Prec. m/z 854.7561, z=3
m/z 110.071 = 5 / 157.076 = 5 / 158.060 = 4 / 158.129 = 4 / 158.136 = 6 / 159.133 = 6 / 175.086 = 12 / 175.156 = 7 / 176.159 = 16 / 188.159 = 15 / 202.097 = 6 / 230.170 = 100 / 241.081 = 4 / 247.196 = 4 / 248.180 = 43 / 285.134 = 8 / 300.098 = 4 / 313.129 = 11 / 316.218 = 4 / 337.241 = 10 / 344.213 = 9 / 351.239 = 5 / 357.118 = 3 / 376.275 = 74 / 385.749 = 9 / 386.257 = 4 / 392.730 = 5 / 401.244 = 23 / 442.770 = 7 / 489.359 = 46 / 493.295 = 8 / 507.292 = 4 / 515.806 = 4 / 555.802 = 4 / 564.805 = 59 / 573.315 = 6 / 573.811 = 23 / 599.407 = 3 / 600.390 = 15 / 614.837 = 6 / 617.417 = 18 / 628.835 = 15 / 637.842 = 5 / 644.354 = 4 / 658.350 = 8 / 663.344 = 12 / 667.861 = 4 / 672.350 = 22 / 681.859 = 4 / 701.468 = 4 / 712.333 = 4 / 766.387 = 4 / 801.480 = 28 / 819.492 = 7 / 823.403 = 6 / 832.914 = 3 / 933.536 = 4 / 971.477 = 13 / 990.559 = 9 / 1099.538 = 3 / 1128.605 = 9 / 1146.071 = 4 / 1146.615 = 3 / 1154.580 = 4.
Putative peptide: [+229.1629]-NK[+229.1629]SNEDQS[+79.9663]MGNW[+15.9949]QIK[+229.1629]
Assignment confidence: good
Could also be: [+229.1629]-NK[+229.1629]S[+79.9663]NEDQSM[+15.9949]GNWQIK[+229.1629] [speculative]
These differ only in where the modification sits.
Error: -3.5 ppm | Share of listed intensity explained: 63% | From protein: Prelamin-A/C (LMNA, P02545) | Species: Homo sapiens | Residues the ladder does not order: S3-D6, S8-M9
Explained peaks for the leading candidate:
tag ion	230.170
a1	316.218
b1	344.213
b2++	351.239
y1	376.275
b3-H2O++	385.749
b4-H2O++	442.770
y2	489.359
b5-H2O++	507.292
b6-H2O++	564.805
b6++	573.811
y3-H2O	599.407
y3-NH3	600.390
y3	617.417
b7-H2O++	628.835
b7++	637.842
b8-H3PO4++	672.350
b2	701.468
b8-H2O++	712.333
b10-H3PO4++	766.387
y4-H2O	801.480
y4	819.492
b11-H3PO4++	823.403
y5	933.536
y6	990.559
b6-H2O	1128.605
b6	1146.615

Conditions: Taxon: Homo sapiens. Sample conditions: strain: KKU-213; material: biliary tract cancer cells; extract: IMAC phosphopeptide enrichment. Enzymatic digestion was performed using trypsin. Spectra from Q Exactive.